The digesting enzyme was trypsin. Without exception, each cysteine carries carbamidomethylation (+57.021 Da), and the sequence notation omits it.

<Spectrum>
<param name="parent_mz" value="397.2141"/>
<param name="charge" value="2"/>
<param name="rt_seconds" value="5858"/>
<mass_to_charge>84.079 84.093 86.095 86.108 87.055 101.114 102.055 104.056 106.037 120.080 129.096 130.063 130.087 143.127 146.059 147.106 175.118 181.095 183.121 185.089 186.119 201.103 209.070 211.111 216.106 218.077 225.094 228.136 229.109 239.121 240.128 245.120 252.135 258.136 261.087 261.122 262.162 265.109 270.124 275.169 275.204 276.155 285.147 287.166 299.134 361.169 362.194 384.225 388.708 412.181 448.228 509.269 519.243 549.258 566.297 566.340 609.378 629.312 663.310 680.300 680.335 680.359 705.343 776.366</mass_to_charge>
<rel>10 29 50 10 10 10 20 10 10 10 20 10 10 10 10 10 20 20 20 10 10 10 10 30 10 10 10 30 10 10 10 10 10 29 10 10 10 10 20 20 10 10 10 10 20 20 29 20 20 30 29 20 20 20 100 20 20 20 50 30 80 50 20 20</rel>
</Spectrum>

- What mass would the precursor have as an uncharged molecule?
  Taking the proton mass 1.00728 off the m/z and then multiplying by 2 gives 792.414 Da.

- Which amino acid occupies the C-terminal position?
  K (lysine).

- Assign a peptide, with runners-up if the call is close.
  1. INGFSQK (confidence 99%)

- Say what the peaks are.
  566.297 y5 | 680.335 y6 | 86.095 immonium L/I | 663.310 y6-NH3 | 211.111 b2-NH3 | 228.136 b2 | 258.136 y2-NH3 | 362.194 y3 | 275.169 y2 | 388.708 parent-NH3++ | 509.269 y4 | 519.243 b5 | 549.258 y5-NH3 | 629.312 b6-H2O | 84.079 immonium K-NH3 | 87.055 immonium N | 120.080 immonium F | 130.087 y1-NH3 | 147.106 y1 | 285.147 b3

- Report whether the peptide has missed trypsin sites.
  Zero missed sites.

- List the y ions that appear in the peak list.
  y1, y2, y3, y4, y5 and y6.

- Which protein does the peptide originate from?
  Hydantoinase/oxoprolinase family protein (RGC53_06750, A0AAW8XF78, Helicobacter pylori), residues 550 to 556; the same sequence is also encoded elsewhere (other genes: 8).